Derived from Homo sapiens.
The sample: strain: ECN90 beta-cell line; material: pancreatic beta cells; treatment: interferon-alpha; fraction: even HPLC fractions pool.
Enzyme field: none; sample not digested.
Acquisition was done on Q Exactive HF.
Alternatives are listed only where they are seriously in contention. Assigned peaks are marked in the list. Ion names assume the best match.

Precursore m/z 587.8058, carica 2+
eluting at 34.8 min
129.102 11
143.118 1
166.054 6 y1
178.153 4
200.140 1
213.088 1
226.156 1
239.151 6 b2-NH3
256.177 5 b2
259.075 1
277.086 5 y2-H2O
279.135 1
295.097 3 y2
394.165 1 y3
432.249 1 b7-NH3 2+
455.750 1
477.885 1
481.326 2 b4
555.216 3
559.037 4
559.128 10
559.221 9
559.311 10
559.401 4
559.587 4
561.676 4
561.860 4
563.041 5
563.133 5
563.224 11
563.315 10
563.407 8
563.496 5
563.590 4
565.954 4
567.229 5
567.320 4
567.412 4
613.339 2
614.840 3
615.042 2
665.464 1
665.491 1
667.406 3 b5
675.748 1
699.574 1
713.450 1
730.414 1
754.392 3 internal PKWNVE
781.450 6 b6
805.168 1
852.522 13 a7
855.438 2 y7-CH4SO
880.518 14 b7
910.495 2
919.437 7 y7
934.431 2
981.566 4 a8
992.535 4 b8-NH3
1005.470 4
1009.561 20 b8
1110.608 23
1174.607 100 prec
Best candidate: VRPKWNVEM(ox)
Confidence in the match: 0.99
Close rivals: none found
Modified residues: oxidation on M9 | Elemental formula: C52H83N15O14S | Matched intensity: 52% | Backbone bonds with an ion: 6 of 8 | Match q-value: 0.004 | From protein: Protein IWS1 homolog (IWS1, Q96ST2) | Taxon: Homo sapiens